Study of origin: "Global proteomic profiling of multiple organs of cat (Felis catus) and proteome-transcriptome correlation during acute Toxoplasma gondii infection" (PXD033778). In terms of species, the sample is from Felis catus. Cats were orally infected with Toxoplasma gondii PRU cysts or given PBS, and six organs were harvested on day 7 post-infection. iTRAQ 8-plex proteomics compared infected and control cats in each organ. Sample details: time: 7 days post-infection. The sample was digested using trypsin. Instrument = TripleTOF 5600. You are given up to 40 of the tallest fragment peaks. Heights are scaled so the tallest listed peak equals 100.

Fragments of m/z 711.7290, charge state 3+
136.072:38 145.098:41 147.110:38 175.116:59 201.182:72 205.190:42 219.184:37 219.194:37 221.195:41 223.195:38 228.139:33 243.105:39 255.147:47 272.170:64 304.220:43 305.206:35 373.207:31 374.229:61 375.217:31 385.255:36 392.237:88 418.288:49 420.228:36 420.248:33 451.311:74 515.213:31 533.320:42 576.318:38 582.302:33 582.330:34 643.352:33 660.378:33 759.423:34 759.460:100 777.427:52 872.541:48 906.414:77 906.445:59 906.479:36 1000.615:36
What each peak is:
175.116: y1 +R
272.170: y2 +P
385.255: y3 +L
660.378: y5 +QF
759.460: y6 +V
872.541: y7 +I
906.445: b6
255.147: y2-NH3
643.352: y5-NH3
Assignment: (itraq8)-SPSQSDINQIVQFLPR - 90%
Modified residues: an iTRAQ 8-plex tag on the N-terminus | Calculated mass: 2132.1533 Da | Error: +5.6 ppm | Bonds covered: 7 of 15 | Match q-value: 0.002 | From protein: Vitellogenin domain-containing protein (APOB, A0ABI7X5H2) | Position in protein: 563-578 | Protein's organism: Felis catus | Residues the ladder does not order: S1-D6, I7-Q9, Q12-F13